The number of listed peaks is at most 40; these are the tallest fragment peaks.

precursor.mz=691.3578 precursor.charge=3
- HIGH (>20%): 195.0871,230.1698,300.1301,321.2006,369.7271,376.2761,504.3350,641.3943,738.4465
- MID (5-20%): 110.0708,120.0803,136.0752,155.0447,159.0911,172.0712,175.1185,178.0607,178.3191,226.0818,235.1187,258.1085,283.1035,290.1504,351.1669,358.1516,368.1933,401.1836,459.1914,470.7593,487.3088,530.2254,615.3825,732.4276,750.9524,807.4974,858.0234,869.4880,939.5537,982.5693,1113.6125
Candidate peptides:
1. GNQLQEFAAMLMPHQK[TMT6plex]: very strong
Modified residues: a TMT 6/10/11-plex tag on K16
Calculated monoisotopic mass: 2071.0546 Da
Explained intensity: 69%
Source protein: COP9 signalosome complex subunit 4 (COPS4, Q9BT78)
Residues whose order the peaks leave open: G1-N2, L4-A9
Fragment assignments: 376.2761 -> y1 | 504.3350 -> y2 | 641.3943 -> y3 | 321.2006 -> y3^2 | 738.4465 -> y4 | 369.7271 -> y4^2 | 869.4880 -> y5 | 982.5693 -> y6 | 1113.6125 -> y7 | 172.0712 -> b2 | 300.1301 -> b3 | 487.3088 -> y2-NH3 | 155.0447 -> b2-NH3 | 283.1035 -> b3-NH3 | 235.1187 -> int(PH) | 258.1085 -> int(QE) | 290.1504 -> int(FAA) | 110.0708 -> immonium H | 120.0803 -> immonium F | 230.1698 -> whole tag

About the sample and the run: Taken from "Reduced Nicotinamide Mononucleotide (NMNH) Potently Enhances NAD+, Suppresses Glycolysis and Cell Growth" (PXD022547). organism=Homo sapiens. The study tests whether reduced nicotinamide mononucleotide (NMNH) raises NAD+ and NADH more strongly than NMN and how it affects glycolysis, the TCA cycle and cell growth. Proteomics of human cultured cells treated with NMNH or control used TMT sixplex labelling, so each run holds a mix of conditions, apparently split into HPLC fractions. The sample: material: cultured cells. For digestion, trypsin was used. Mass spectrometer: Orbitrap Fusion Lumos. Fragmentation method: HCD.